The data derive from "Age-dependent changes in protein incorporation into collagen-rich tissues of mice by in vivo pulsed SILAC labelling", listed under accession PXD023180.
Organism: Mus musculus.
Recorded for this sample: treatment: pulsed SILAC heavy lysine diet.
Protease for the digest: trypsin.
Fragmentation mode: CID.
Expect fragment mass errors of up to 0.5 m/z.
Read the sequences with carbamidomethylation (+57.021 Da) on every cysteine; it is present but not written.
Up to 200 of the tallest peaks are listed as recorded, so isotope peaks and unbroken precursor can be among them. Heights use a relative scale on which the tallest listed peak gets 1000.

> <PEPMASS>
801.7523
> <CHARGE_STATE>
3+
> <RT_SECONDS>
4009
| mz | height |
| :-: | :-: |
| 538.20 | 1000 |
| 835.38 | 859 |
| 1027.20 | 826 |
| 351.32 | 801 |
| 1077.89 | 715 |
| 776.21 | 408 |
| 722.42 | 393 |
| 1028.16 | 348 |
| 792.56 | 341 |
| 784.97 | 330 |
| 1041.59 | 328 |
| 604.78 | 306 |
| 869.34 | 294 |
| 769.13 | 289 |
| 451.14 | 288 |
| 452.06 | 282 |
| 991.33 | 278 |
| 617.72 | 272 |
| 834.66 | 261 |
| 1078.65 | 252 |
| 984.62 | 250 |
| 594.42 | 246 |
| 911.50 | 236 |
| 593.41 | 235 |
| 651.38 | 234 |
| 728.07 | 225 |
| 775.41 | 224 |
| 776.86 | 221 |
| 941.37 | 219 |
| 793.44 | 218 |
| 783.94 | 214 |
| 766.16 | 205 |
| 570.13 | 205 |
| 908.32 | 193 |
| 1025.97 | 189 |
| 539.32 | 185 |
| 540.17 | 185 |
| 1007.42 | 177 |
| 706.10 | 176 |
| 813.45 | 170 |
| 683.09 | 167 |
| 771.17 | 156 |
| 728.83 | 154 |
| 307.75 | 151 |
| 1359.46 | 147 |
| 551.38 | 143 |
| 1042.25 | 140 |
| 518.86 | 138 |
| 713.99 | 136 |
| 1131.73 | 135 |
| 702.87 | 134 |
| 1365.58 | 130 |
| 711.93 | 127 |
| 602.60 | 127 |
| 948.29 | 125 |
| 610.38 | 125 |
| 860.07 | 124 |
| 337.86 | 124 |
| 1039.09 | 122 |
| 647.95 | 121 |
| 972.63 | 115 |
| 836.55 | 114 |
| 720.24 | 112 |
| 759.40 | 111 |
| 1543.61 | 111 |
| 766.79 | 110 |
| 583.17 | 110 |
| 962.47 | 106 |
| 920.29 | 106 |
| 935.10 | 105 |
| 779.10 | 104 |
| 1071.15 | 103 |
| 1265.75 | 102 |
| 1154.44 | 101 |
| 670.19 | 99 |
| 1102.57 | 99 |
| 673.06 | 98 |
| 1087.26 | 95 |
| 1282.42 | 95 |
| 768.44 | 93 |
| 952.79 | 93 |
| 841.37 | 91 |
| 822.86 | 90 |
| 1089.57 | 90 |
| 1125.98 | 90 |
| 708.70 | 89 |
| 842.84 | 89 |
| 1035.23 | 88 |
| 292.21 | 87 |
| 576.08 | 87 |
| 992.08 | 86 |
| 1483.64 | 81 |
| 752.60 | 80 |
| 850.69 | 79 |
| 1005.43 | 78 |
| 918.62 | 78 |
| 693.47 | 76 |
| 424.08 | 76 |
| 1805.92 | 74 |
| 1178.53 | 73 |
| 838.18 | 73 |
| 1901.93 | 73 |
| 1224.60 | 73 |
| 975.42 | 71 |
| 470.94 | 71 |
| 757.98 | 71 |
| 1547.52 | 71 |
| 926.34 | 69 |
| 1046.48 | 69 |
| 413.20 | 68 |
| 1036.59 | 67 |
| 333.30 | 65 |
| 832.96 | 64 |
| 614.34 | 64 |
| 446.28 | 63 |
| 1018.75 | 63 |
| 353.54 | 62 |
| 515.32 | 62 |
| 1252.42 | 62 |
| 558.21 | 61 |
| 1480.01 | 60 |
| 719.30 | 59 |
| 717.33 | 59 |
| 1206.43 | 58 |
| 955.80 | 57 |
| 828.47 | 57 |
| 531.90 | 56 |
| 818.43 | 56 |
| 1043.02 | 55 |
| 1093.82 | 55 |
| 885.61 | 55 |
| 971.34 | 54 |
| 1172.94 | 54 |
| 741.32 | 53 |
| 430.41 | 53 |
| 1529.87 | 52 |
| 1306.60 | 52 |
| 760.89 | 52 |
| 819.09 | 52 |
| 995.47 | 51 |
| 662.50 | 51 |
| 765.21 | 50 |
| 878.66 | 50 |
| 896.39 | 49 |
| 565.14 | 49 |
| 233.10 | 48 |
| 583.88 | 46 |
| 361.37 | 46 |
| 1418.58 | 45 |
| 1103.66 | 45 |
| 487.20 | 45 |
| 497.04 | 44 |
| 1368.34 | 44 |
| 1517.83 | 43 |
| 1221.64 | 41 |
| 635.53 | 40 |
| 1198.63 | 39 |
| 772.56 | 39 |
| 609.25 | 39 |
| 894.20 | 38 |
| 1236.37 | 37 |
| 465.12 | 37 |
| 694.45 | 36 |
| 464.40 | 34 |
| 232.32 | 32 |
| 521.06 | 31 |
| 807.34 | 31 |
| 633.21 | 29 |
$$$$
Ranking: {"K(+6.02)IIDSM(+15.99)EWLDDSIIEEITPK(+6.02)": "85%", "K(+6.02)IIDSMEW(+15.99)LDDSIIEEITPK(+6.02)": "10%"}
Molecular formula: C94[13C]12H171N23O37S; Precursor error: +0.9 ppm; Matched intensity: 24%; Backbone bonds with an ion: 9 of 19; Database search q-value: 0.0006; Protein: Fatty acyl-CoA reductase 2 (Far2, Q7TNT2); Organism: Mus musculus; Stretches of unproven order: K1-I3, D4-L9, D11-I13, P19-K20
Marked peaks under the best match: 351.32 (y3) | 361.37 (b3) | 446.28 (y4-H2O) | 464.40 (y4) | 570.13 (b9(2+)) | 576.08 (y10(2+)) | 593.41 (y5) | 693.47 (b6-NH3) | 694.45 (b6-NH3 iso1) | 722.42 (y6) | 776.21 (b13-H2O(2+)) | 784.97 (b13(2+)) | 835.38 (y7) | 836.55 (y7 iso1) | 841.37 (b14(2+)) | 1027.20 (b17(2+)) | 1077.89 (b18(2+)) | 1125.98 (b19(2+) or y19-H2O(2+)) | 1265.75 (y11)